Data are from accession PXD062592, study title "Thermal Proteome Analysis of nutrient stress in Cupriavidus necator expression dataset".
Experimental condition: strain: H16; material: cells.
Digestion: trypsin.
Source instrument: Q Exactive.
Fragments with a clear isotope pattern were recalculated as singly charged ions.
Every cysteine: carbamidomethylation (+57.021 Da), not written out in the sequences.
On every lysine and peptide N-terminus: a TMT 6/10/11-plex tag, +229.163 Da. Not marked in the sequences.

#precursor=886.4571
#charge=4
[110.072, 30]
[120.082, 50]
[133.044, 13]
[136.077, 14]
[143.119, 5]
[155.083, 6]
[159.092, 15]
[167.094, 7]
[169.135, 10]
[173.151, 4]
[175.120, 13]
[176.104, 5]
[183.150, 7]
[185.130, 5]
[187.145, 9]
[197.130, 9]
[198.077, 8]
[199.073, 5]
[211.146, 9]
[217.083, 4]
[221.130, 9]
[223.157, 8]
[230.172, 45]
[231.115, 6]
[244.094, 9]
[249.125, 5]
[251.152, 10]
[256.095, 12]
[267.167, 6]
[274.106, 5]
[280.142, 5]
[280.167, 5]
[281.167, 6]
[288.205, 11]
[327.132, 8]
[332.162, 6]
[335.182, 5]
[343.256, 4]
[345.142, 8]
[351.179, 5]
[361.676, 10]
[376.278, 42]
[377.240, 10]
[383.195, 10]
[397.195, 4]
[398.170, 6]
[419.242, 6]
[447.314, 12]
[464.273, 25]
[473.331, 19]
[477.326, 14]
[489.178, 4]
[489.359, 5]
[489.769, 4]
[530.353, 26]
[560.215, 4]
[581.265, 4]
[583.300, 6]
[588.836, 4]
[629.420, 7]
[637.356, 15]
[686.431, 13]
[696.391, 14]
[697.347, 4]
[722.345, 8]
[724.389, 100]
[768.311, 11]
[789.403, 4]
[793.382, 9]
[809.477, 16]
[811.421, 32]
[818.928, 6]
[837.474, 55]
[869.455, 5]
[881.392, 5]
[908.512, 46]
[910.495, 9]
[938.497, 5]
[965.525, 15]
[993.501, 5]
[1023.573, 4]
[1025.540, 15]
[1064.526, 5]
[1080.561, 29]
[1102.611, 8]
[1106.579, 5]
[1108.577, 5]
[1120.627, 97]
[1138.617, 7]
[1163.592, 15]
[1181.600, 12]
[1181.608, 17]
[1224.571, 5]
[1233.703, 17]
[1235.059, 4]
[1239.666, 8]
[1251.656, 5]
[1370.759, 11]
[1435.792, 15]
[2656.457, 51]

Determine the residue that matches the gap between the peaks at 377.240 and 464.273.
For a gap of 87.033, the match is serine (S), with residue mass 87.032.

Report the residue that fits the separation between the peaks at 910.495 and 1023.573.
Taking the difference yields 113.078, in agreement with leucine or isoleucine (L/I), residue mass 113.084.

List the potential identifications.
FSPYIAGDTFTLADCAAAAHLPLVSSCTK 99%

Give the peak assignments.
724.389 [b4] | 1120.627 [y8] | 837.474 [b5] | 120.082 [imm F] | 908.512 [b6] | 230.172 [tag ion] | 376.278 [y1] | 811.421 [y5] | 110.072 [imm H] | 1080.561 [b8] | 464.273 [b2] | 1233.703 [y9] | 1181.608 [b9] | 809.477 [a5] | 637.356 [y3] | 1163.592 [b9-H2O] | 965.525 [b7] | 696.391 [a4] | 477.326 [y2] | 136.077 [imm Y] | 133.044 [imm C(cam)] | 256.095 [int GDT-H2O] | 1370.759 [y10] | 377.240 [b1] | 251.152 [int HL] | 244.094 [int AGD] | 221.130 [int TF-CO] | 910.495 [y6] | 211.146 [int LP] | 345.142 [int AGDT] | 223.157 [int HL-CO] | 1102.611 [y8-H2O] | 183.150 [int LP-CO] | 231.115 [int TF-H2O] | 419.242 [int AHLP] | 351.179 [int AAAH] | 280.142 [int AAH] | 199.073 [int DT-H2O] | 185.130 [int IA] | 249.125 [int TF] | 274.106 [int GDT] | 1023.573 [y7] | 217.083 [int DT]

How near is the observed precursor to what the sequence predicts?
We calculate m/z 886.4571, so the error is +0.1 ppm.

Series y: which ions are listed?
y1, y2, y3, y5, y6, y7, y8, y9 and y10.

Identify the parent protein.
Glutathione S-transferase (H16_A1103, Q0KCM7), residues 140 to 168.